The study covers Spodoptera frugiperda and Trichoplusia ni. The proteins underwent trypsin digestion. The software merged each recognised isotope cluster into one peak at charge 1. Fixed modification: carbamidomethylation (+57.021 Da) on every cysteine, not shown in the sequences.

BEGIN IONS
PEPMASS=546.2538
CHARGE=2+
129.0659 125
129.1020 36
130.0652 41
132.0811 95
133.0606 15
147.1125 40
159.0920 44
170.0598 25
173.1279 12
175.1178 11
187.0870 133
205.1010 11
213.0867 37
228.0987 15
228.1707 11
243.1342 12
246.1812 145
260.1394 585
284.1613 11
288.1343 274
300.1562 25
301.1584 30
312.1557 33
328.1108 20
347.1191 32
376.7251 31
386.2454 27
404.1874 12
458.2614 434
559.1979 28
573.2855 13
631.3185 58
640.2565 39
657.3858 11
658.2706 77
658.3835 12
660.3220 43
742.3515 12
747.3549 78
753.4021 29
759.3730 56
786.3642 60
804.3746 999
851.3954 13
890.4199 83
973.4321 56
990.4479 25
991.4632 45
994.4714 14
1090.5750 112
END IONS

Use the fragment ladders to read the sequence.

From precursor m/z 546.2538 and charge 2+, the neutral mass comes to 1090.493 Da.

Start at 19.018 (water plus a proton) and follow the y series from the C-terminus:
y1 147.1125: +128.0947 = K
y2 246.1812: +99.0687 = V
y4 458.2614: +212.0802 = a gap that may be D + P (this step gives no order)
y5 573.2855: +115.0241 = D
y6 660.3220: +87.0365 = S
y7 747.3549: +87.0329 = S
y8 804.3746: +57.0197 = G
y9 990.4479: +186.0733 = W
Taking the last y ion from MH+ leaves 101.05 = T

Result: TWGSSD<212.0802>VK, incomplete where a mass is shown.

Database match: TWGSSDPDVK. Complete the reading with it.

212.0802 Da is PD, whose residues add up to 212.080.
Whole peptide: calculated 1090.493 Da, measured 1090.493.

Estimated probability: 0.99
Peaks accounted for:
ion	m/z
y1-H2O	129.1020
y1	147.1125
W immonium	159.0920
int. DP	213.0867
y2-H2O	228.1707
y2	246.1812
a2	260.1394
b2	288.1343
int. PDV	312.1557
int. GSSD	347.1191
y4	458.2614
y5	573.2855
y6	660.3220
y7	747.3549
y8-H2O	786.3642
y8	804.3746
y9-NH3	973.4321
y9	990.4479